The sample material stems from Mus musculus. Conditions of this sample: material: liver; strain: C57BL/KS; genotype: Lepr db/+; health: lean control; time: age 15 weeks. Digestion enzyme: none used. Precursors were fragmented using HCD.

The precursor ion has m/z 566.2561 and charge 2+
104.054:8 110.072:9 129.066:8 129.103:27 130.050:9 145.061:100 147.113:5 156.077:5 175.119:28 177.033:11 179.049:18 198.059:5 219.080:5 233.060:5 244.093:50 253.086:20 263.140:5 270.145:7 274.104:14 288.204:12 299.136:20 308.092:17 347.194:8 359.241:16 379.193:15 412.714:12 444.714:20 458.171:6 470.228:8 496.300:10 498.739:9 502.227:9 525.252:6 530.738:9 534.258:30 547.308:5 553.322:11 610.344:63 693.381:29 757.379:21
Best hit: AGDMM[Oxidation]GGHAIR
P(correct): 0.99
Runners-up: none
PTMs: oxidation on M5 | Precursor mass error: +1.4 ppm | Share of listed intensity explained: 58% | Backbone bonds with an ion: 10 of 10 | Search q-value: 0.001 | Protein: Cathepsin B (Ctsb, P10605) | Location: 271-281 | Observed mass: 1130.498 Da
Fragment ions: 175.119: y1, 288.204: y2, 359.241: y3, 496.300: y4, 553.322: y5, 610.344: y6, 757.379: y7, 379.193: y7^2, 444.714: y8^2, 502.227: y9^2, 530.738: y10^2, 129.066: b2, 244.093: b3, 693.381: y7-CH4SO, 347.194: y7-CH4SO^2, 412.714: y8-CH4SO^2, 470.228: y9-CH4SO^2, 498.739: y10-CH4SO^2, 458.171: b5-CH4SO, 534.258: parent-CH4SO^2, 104.054: immonium M, 110.072: immonium H